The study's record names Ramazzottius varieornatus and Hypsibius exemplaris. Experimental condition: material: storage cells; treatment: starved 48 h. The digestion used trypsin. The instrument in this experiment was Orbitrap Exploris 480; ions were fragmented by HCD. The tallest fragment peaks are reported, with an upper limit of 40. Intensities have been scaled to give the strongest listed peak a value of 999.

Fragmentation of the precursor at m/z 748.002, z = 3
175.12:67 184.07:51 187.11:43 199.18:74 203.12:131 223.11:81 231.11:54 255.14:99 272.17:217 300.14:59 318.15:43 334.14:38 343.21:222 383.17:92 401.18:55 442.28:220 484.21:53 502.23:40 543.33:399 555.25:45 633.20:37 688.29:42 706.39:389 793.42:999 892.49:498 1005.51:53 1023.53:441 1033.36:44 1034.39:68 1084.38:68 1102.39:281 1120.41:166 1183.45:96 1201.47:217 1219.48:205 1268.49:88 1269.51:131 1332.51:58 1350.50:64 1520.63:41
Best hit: GSGAGATADDDDSVMVSYTVAPR
Chance of being right: 99%
Lower-ranked matches: none
Calculated monoisotopic mass: 2240.9856 Da
Intensity explained: 86%
Observed mass: 2240.984 Da
Order not shown by the fragments: G1-A6, A8-D9
Explained peaks:
ion	m/z
y1	175.12
b3-H2O	184.07
int SV	187.11
int VM-CO	203.12
int VM	231.11
y2-NH3	255.14
y2	272.17
int SVM-H2O	300.14
int SVM	318.15
y3	343.21
b6-H2O	383.17
b6	401.18
y4	442.28
b7-H2O	484.21
b7	502.23
y5	543.33
b8-H2O	555.25
b9	688.29
y6	706.39
y7	793.42
y8	892.49
y9	1023.53
b12	1033.36
b13-H2O	1102.39
b13	1120.41
b14-H2O	1201.47
b14	1219.48
b15-H2O	1332.51